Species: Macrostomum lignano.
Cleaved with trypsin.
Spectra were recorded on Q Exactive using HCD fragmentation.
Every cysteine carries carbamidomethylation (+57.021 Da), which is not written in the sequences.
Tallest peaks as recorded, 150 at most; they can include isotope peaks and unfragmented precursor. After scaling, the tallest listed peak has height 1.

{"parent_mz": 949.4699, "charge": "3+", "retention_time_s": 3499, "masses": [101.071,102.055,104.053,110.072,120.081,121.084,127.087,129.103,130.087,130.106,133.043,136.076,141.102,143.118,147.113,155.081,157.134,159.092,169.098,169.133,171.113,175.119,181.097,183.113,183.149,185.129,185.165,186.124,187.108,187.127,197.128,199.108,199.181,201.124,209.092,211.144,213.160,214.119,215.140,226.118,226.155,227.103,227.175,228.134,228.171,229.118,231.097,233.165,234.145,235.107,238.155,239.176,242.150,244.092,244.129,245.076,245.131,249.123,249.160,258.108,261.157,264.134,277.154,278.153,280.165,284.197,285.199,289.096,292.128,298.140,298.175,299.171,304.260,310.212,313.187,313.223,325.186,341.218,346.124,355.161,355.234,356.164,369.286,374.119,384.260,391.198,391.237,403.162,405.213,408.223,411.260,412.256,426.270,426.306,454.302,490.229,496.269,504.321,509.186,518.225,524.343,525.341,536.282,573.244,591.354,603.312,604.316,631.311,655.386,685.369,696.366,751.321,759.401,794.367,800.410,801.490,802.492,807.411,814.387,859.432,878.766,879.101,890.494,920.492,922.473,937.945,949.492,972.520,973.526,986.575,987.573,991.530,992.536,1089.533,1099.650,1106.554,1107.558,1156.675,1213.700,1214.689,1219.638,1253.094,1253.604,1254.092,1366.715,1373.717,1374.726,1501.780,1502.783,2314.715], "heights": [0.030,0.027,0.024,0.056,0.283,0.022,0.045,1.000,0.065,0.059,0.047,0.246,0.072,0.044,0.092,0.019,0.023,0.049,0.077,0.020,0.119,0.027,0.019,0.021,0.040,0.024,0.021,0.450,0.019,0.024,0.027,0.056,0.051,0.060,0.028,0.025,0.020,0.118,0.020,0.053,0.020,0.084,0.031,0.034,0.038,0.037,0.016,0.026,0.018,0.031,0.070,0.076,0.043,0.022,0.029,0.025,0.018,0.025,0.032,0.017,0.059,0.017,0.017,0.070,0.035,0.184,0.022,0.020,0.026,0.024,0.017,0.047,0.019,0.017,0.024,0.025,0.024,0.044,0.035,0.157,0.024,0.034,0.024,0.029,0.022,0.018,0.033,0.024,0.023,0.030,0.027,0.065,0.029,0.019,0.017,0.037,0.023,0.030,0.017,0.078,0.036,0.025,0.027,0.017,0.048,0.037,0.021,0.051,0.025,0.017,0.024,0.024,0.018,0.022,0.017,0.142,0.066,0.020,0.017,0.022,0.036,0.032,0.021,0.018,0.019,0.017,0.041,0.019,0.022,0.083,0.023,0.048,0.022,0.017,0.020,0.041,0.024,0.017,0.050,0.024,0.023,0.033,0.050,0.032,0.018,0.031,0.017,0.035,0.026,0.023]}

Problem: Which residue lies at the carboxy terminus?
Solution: K (lysine).

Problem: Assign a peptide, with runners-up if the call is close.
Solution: NVKPEQYLYTEDFLDAIRDQFNK, 99%

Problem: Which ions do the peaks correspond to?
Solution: 101.071 -> imm(Q), 102.055 -> imm(E), 120.081 -> imm(F), 121.084 -> imm(F) isotope, 129.103 -> y1-H2O, 130.087 -> y1-NH3, 130.106 -> y1-H2O isotope, 136.076 -> imm(Y), 147.113 -> y1, 186.124 -> a2, 187.127 -> a2 isotope, 214.119 -> b2, 244.129 -> y2-NH3, 261.157 -> y2, 325.186 -> b3-NH3, 346.124 -> internal TED, 355.161 -> internal PEQ, 356.164 -> internal PEQ isotope, 391.198 -> y3-NH3, 405.213 -> internal QYL, 408.223 -> y3, 496.269 -> y8^2, 509.186 -> internal YTED, 518.225 -> internal PEQY, 536.282 -> y4, 631.311 -> internal PEQYL, 696.366 -> b6, 794.367 -> internal PEQYLY, 807.411 -> y6, 814.387 -> b13^2, 859.432 -> b7, 920.492 -> y7, 937.945 -> y15^2, 972.520 -> b8, 973.526 -> y8-H2O, 991.530 -> y8, 992.536 -> y8 isotope, 1089.533 -> y9-NH3, 1106.554 -> y9, 1107.558 -> y9 isotope, 1219.638 -> y10, 1253.094 -> y20^2, 1253.604 -> y20^2 isotope, 1366.715 -> y11
Likely also present: VAILGACGGLGQPLSLIMK (2+, m/z 949.53): 171.113 -> b2, 278.153 -> y2, 284.197 -> b3, 391.237 -> y3, 454.302 -> b5, 504.321 -> y4, 525.341 -> b6, 591.354 -> y5, 685.369 -> b7, 801.490 -> y7, 986.575 -> y9, 1099.650 -> y10, 1156.675 -> y11, 1213.700 -> y12, 1373.717 -> y13, 1501.780 -> y15